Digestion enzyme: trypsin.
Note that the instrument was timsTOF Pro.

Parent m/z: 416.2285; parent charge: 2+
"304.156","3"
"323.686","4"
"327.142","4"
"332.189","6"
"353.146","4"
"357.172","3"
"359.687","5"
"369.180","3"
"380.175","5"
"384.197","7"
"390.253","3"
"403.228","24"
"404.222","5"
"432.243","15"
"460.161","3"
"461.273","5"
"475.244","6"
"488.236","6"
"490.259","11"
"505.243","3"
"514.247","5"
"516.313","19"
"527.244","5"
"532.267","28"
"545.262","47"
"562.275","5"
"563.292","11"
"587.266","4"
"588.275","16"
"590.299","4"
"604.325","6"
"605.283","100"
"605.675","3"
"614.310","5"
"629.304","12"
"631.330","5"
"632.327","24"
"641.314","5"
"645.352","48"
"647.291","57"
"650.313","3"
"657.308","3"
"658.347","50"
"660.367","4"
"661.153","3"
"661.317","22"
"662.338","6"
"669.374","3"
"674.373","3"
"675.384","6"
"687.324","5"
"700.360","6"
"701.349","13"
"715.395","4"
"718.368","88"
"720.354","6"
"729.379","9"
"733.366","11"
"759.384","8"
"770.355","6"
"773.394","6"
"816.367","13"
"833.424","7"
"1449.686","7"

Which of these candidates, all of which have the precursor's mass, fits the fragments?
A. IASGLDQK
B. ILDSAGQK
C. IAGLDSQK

B.

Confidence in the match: 0.98
Assigned peaks: 332.189 (y3+); 359.687 (y7++); 403.228 (y4+); 490.259 (y5+); 587.266 (y6-H2O+); 605.283 (y6+); 700.360 (y7-H2O+); 701.349 (y7-NH3+); 718.368 (y7+)